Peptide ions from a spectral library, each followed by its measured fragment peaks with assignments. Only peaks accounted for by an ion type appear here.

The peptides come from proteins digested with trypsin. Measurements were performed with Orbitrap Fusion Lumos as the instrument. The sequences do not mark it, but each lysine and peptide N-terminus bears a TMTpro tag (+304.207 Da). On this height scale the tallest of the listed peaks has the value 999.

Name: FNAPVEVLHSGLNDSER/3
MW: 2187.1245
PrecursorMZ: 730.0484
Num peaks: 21
110.071 207 H immonium
305.214 287 whole tag
326.171 191 PVE internal
391.193 293 y(3)
452.283 106 b(1)
498.728 149 y(9)-H2O²⁺
507.733 231 y(9)²⁺
566.323 253 b(2)
637.362 999 b(3)
699.889 87 b(10)²⁺
790.364 308 y(7)
833.481 182 b(5)
877.400 735 y(8)
962.525 534 b(6)
1014.457 624 y(9)
1061.594 216 b(7)
1127.540 333 y(10)
1174.679 187 b(8)
1226.619 95 y(11)
1355.652 85 y(12)
1551.760 127 y(14)
Confidence: 0.99

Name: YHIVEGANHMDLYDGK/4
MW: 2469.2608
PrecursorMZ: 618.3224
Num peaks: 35
110.071 552 H immonium
136.076 135 Y immonium
201.123 26 VE-CO internal
229.118 29 VE internal
269.106 28 HM internal
303.172 895 b(2)²⁺
305.215 105 whole tag
359.714 351 b(3)²⁺
384.132 73 HMD internal
409.248 135 b(4)²⁺
440.283 108 a(1)
442.569 72 b(9)³⁺
451.320 216 y(1)
468.278 746 b(1)
473.770 110 b(5)²⁺
502.280 141 b(6)²⁺
508.342 510 y(2)
524.591 391 b(11)³⁺
537.798 130 b(7)²⁺
577.341 175 a(2)
594.820 235 b(8)²⁺
605.337 999 b(2)
623.365 489 y(3)
663.351 94 b(9)²⁺
718.419 120 b(3)
817.490 66 b(4)
818.890 34 y(12)-NH3²⁺
876.932 39 y(13)²⁺
877.432 64 y(13)²⁺ M+1
899.514 103 y(5)
946.534 36 b(5)
1014.541 177 y(6)
1074.589 20 b(7)
1145.581 72 y(7)
1188.632 50 b(8)
Confidence: 0.99